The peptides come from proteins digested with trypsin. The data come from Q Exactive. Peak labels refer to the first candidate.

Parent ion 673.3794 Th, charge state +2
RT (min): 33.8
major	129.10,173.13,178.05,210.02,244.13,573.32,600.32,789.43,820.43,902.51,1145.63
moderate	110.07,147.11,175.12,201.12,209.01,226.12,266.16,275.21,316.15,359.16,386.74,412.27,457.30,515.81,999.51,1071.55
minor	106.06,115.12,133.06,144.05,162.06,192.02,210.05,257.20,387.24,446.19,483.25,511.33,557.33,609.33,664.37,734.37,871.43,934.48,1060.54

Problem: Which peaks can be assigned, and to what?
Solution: 147.11: y1 | 275.21: y2 | 412.27: y3 | 511.33: y4 | 789.43: y6 | 902.51: y7 | 515.81: y8(2+) | 1145.63: y9 | 573.32: y9(2+) | 201.12: b2 | 316.15: b3 | 557.33: b5 | 934.48: b8 | 1071.55: b9 | 600.32: b10(2+) | 129.10: y1-H2O | 257.20: y2-H2O | 173.13: a2 | 664.37: parent-H2O(2+) | 244.13: int. DK | 266.16: int. HK | 110.07: immonium H

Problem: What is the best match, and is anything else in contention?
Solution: TVDKLDYVHKK (firm)

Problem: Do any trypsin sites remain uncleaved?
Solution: The peptide has 2, after K4 and K10.

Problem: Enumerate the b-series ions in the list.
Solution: b2, b3, b5, b8, b9 and b10.